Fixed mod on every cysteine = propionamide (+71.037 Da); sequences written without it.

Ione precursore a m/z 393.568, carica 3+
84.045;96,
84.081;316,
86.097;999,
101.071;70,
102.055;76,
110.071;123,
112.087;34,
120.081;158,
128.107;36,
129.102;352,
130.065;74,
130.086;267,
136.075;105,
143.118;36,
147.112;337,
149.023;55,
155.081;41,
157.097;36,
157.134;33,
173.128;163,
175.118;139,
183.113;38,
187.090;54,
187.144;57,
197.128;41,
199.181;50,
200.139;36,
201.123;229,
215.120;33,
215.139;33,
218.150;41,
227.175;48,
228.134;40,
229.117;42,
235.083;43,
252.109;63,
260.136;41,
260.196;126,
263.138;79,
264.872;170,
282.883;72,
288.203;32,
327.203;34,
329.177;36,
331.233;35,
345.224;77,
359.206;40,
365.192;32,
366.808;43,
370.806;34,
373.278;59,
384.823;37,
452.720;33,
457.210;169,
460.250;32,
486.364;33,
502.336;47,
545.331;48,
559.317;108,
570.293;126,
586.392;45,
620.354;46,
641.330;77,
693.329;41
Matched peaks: [(84.045, "imm E-H2O"), (84.081, "imm K-NH3"), (86.097, "imm L/I"), (101.071, "imm Q"), (102.055, "imm E"), (110.071, "imm H"), (129.102, "y1-H2O"), (130.086, "y1-NH3"), (147.112, "y1"), (187.144, "y3^2+"), (200.139, "a2"), (228.134, "b2"), (260.196, "y2"), (365.192, "b3"), (373.278, "y3"), (460.250, "b8^2+"), (486.364, "y4"), (693.329, "b6")]
Candidate: LNHQAELLLK
Conf.: 0.99
Lower-ranked matches: none
Mods: none
Formula: C53H91N15O15
Bond coverage: 6 of 9
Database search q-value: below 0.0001
From protein: Dystonin (DST, Q03001)
Location: 6327-6336
Species: Homo sapiens
Order not shown by the fragments: L1-N2, Q4-E6

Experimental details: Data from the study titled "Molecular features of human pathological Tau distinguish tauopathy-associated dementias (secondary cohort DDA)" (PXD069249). Source species: Homo sapiens. The sample: material: brain tissue, Brodmann area 39; extract: sarkosyl-insoluble fraction; clinical group: corticobasal degeneration. Digest: trypsin. MS instrument: Q Exactive HF | fragmentation: HCD.